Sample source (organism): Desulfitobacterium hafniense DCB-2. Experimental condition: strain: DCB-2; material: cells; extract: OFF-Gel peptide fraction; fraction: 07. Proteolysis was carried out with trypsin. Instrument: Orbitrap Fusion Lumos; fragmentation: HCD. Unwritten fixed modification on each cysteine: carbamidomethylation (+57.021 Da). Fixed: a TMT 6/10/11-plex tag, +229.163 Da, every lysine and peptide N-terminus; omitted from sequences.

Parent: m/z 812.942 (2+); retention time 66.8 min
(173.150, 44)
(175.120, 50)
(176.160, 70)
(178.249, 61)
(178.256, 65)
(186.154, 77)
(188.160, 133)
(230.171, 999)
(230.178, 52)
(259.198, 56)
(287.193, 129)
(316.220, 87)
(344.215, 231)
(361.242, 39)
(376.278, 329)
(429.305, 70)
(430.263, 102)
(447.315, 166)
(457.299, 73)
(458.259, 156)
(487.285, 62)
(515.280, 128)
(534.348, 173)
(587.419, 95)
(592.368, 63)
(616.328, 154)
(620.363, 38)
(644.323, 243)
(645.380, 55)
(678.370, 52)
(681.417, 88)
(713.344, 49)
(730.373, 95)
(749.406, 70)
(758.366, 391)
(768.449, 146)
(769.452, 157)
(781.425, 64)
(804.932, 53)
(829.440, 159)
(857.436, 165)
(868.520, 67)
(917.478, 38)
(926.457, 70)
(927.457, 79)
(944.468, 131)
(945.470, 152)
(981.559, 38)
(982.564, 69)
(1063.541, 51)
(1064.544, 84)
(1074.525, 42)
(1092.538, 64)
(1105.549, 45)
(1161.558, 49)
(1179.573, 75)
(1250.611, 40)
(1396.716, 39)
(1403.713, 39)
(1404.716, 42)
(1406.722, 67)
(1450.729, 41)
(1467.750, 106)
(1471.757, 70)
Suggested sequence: GGNGENVSFSAK
Confidence in the match: very high, 99%
Formula: C64[13C]8H115N17[15N]2O23; Intensity explained: 66%; Source protein: SHOCT domain-containing protein (Dhaf_2151, B8FS47); Species: Desulfitobacterium hafniense; Neutral mass: 1623.869 Da
Peak annotations:
tag ion: 230.171
a_1: 259.198
b_1: 287.193
a_2: 316.220
b_2: 344.215
y_1: 376.278
y_2-H2O: 429.305
a_3: 430.263
y_2: 447.315
b_3: 458.259
a_4: 487.285
b_4: 515.280
y_3: 534.348
a_5: 616.328
b_5: 644.323
y_4: 681.417
a_6: 730.373
b_6: 758.366
y_5: 768.449
a_7: 829.440
b_7: 857.436
b_8-H2O: 926.457
b_8-H2O M+1: 927.457
b_8: 944.468
b_8 M+1: 945.470
y_7: 981.559